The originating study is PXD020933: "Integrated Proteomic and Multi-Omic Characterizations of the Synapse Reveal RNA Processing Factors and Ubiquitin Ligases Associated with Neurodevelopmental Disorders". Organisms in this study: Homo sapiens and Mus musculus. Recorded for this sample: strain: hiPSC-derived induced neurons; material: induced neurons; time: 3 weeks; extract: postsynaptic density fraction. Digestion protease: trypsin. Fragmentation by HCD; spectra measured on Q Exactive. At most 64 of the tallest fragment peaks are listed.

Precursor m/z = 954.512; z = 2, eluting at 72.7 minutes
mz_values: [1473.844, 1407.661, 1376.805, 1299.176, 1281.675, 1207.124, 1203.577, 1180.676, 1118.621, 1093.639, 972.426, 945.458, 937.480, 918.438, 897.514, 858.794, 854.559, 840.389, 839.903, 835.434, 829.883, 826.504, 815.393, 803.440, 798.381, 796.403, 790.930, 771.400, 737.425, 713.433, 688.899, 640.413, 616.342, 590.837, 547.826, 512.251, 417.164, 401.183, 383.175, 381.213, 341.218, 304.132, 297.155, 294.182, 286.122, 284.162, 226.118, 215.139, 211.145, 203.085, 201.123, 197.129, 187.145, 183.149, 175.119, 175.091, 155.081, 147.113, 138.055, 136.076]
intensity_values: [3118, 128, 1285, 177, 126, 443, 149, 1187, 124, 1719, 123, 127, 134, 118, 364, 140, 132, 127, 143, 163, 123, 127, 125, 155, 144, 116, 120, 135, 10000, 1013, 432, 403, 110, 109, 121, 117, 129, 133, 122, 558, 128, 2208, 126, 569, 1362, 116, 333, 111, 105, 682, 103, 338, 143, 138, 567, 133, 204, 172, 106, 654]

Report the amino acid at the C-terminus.
Residue: arginine (R).

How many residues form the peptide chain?
19 residues.

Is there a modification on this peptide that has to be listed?
No.

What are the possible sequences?
AMTMPPVSPVGAEGPVVLR
Chance of being right: 99%
Other contenders: none close

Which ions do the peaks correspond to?
  155.08 GP internal
  175.09 a2
  175.12 y1
  197.13 PV internal
  203.09 b2
  284.16 PVS internal
  286.12 b3-H2O
  294.18 PPV internal
  304.13 b3
  381.21 PPVS internal
  417.16 b4-H2O
  590.84 y12(2+)
  640.41 y6
  688.90 y14(2+)
  737.43 y15(2+)
  897.51 y9
  1093.64 y11
  1180.68 y12
  1473.84 y15

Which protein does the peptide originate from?
Spectrin beta chain, non-erythrocytic 2 (SPTBN2, O15020, Homo sapiens), residues 2352 to 2370.

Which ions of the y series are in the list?
y1, y6, y9, y11, y12, y14 and y15.

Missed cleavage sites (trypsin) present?
Missed cleavages: none.